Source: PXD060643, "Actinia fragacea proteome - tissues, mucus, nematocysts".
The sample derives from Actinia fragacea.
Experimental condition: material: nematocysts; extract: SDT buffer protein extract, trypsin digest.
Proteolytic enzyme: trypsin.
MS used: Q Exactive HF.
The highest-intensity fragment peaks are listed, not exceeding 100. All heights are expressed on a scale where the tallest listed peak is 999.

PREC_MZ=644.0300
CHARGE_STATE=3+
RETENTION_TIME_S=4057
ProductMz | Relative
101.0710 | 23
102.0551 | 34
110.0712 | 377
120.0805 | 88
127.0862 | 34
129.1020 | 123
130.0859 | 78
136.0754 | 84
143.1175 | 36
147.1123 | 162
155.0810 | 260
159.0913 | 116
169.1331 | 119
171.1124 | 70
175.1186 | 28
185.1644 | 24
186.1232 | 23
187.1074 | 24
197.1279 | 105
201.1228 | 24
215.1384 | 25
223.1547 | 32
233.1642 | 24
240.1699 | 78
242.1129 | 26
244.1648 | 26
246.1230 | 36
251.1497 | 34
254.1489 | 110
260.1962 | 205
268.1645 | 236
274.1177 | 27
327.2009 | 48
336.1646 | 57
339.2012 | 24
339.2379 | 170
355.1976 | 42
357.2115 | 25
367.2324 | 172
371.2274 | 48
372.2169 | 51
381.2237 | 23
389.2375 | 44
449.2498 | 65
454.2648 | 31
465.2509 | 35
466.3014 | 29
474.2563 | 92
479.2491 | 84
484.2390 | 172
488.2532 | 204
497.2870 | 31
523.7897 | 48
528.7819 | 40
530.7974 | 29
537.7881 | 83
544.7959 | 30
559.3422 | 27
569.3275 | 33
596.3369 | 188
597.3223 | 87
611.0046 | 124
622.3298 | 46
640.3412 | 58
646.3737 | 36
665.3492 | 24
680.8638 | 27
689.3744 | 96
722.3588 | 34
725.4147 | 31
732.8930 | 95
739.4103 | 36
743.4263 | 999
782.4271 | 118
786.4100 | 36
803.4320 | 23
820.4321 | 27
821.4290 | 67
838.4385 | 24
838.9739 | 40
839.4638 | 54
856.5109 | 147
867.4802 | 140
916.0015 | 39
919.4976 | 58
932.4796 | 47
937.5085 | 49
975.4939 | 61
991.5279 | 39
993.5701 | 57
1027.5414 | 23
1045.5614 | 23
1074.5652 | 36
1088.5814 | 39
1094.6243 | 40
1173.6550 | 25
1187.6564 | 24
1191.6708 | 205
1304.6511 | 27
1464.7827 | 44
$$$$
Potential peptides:
  VPGIVSWPTHIPSGIEIK [0.99]
Calculated mass: 1929.0724 Da
Share of listed intensity explained: 78%
Protein match: Uncharacterized protein LOC116287108 (LOC116287108, A0A6P8HA61)
Order taken from the database: G14-I15
What each peak is:
  102.06 imm(E)
  110.07 imm(H)
  127.09 internal-PG-CO
  129.10 y1-H2O
  130.09 y1-NH3
  143.12 internal-GI-CO
  147.11 y1
  155.08 internal-PG
  159.09 imm(W)
  169.13 a2
  171.11 internal-GI
  187.11 internal-VS
  197.13 b2
  223.15 internal-HI-CO
  242.11 internal-PSG
  246.12 internal-SW-CO
  251.15 internal-HI
  254.15 b3
  260.20 y2
  268.16 internal-PGI
  274.12 internal-SW
  336.16 internal-PTH
  339.24 a4
  355.20 internal-IPSG
  357.21 internal-GIVS
  367.23 b4
  371.23 y3-H2O
  372.22 y7²⁺
  389.24 y3
  449.25 internal-PTHI
  454.26 internal-PGIVS
  466.30 b5
  484.24 internal-PSGIE
  497.29 y9²⁺
  528.78 b10-H2O²⁺
  537.79 b10²⁺
  559.34 y5
  596.34 y11²⁺
  597.32 internal-PSGIEI
  611.00 y17³⁺
  640.34 internal-PGIVSW
  646.37 y6
  680.86 y12-NH3²⁺
  689.37 y12²⁺
  725.41 y7-H2O
  732.89 y13²⁺
  739.41 b7
  743.43 y7
  782.43 y14²⁺
  838.97 y15²⁺
  856.51 y8
  867.48 y16²⁺
  916.00 y17²⁺
  919.50 b9-H2O
  937.51 b9
  993.57 y9
  1074.57 b10
  1094.62 y10
  1173.66 y11-H2O
  1187.66 b11
  1191.67 y11
  1464.78 y13